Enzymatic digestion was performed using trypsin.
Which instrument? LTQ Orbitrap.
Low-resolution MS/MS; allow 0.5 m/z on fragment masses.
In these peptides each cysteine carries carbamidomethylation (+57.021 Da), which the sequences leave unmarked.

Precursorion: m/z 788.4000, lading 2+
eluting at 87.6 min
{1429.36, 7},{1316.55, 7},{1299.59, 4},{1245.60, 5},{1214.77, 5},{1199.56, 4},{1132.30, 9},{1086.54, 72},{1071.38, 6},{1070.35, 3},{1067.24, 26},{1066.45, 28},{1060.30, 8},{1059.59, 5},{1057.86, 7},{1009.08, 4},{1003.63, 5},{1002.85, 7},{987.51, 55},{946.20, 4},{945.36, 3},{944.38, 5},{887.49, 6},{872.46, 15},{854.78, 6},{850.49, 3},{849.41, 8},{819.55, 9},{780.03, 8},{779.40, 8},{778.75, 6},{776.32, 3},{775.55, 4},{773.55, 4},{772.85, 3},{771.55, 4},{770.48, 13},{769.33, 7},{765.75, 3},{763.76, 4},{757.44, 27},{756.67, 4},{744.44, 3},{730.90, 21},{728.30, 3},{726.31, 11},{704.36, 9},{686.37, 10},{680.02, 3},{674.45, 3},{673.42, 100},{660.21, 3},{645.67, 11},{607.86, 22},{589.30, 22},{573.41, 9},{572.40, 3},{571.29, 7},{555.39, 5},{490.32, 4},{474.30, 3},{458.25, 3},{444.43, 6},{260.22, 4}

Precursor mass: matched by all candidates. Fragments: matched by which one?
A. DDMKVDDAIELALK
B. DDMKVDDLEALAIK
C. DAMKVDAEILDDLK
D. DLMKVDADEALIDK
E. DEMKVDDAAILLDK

Final answer: A, DDMKVDDAIELALK. b and y ion matches: 21 for A, 18 for B, 8 for C, 5 for D and 2 for E.

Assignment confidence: 99%
Peak labels:
260.22  y2
555.39  y5-H2O
571.29  b5-H2O
572.40  b5-H2O iso1
573.41  y5
589.30  b5
607.86  y11^2
673.42  y12^2
686.37  y6
704.36  b6
730.90  y13^2
757.44  y7
779.40  parent-H2O^2
872.46  y8
987.51  y9
1086.54  y10
1132.30  b10
1214.77  y11
1245.60  b11
1299.59  b12-NH3
1316.55  b12